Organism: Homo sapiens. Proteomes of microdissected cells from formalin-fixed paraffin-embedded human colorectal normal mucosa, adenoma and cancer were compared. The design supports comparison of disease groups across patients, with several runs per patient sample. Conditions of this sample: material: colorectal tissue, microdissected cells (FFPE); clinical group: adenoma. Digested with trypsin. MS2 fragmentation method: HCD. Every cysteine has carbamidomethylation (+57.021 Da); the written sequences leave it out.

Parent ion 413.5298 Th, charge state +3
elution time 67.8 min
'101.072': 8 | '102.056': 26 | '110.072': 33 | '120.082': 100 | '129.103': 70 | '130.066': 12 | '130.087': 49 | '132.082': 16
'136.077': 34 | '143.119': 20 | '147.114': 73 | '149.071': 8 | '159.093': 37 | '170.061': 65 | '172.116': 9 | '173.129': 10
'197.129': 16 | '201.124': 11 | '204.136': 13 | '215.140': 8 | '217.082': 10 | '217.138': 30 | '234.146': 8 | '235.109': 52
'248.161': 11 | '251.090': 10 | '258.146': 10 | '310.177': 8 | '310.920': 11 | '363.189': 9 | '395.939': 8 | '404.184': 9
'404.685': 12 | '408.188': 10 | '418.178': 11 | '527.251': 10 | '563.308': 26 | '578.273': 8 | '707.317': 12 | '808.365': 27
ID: WMITECRDK
Estimated confidence: high
Molecular formula: C52H83N15O16S2
Calculated monoisotopic mass: 1237.5584 Da
Matched intensity: 35%
Cleavages seen: 4 of 8
Taxon: Homo sapiens
Precursor neutral mass: 1237.568 Da
Order taken from the database: W1-I3, C6-D8
Ion assignments:
102.06: Imm-E
129.10: y(1)-H2O
130.09: y(1)-NH3
147.11: y(1)
159.09: Imm-W
404.69: y(6)^2
578.27: y(4)
707.32: y(5)
808.37: y(6)